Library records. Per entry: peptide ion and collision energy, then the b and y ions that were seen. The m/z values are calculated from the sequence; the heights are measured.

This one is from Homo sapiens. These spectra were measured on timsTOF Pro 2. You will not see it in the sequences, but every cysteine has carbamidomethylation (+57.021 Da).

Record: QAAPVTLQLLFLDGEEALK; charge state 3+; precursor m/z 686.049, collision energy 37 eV
568.3090 20 b6
646.3406 14 y6
809.4516 67 b8
874.4517 83 y8
1247.6882 100 y11

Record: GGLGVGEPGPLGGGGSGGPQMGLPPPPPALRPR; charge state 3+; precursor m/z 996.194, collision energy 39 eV
384.2242 84 b5
403.7534 100 y7^2
441.2456 47 b6
549.3326 98 y10^2
570.2882 49 b7
724.3624 33 b9
806.4995 48 y7
869.4827 9 y17^2
903.5523 22 y8
934.4993 28 b11
970.0201 43 y20^2
991.5208 55 b12
998.5309 19 y21^2
1000.6050 32 y9
1027.0416 51 y22^2
1048.5422 16 b13
1097.6578 28 y10
1132.1101 31 y24^2
1160.6207 44 y25^2
1209.1472 26 y26^2
1273.6685 55 y27^2
1302.1792 70 y28^2

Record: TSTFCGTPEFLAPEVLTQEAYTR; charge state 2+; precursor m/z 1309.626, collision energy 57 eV
439.2299 8 y3
639.3097 46 y5
755.3029 100 b7
868.4160 67 y7
981.3983 50 b9
1241.5507 81 b11
1306.6638 48 y11
1377.7009 88 y12
1490.7849 28 y13

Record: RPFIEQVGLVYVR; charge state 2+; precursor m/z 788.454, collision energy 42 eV
254.1611 75 b2
643.3562 56 b5
706.4246 99 y6
771.4148 100 b6
927.5047 64 b8
933.5516 43 y8
1040.5887 72 b9
1139.6571 37 b10
1175.6783 44 y10
1419.7994 17 y12

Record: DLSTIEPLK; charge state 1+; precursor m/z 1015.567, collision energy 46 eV
357.2496 100 y3
417.1980 83 b4
530.2820 84 b5
659.3246 45 b6
756.3774 99 b7
787.4560 25 y7

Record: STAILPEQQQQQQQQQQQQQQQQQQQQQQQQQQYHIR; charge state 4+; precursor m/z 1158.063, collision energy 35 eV
373.2082 97 b4
486.2922 78 b5
583.3450 82 b6
712.3876 70 b7
716.3839 55 y5
742.8713 98 y11^2
840.4462 100 b8
1224.6219 36 b11
1255.1056 39 y19^2
1319.1349 65 y20^2
1383.1642 56 y21^2

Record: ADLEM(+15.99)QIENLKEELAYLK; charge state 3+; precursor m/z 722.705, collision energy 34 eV
423.2602 78 y3
494.2973 46 y4
497.2844 50 y8^2
607.3813 66 y5
675.3692 100 y11^2
795.9405 67 y13^2
869.4582 94 y14^2
933.9795 58 y15^2

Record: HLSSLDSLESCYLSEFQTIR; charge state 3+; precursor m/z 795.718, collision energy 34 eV
491.7456 100 b9^2
517.3093 63 y4
664.3777 61 y5
702.3348 68 y11^2
740.3574 28 b7
753.3506 91 b13^2
793.4203 58 y6
880.4523 25 y7
982.4840 58 b9
1229.5466 37 b11
1392.6100 84 b12
1403.6624 23 y11

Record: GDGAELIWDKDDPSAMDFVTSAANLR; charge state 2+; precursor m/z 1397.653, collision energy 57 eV
543.2409 29 b6
732.3999 38 y7
842.4043 47 b8
978.5367 44 y9
1093.5636 100 y10
1200.5531 53 b11
1295.6412 8 y12
1315.5801 36 b12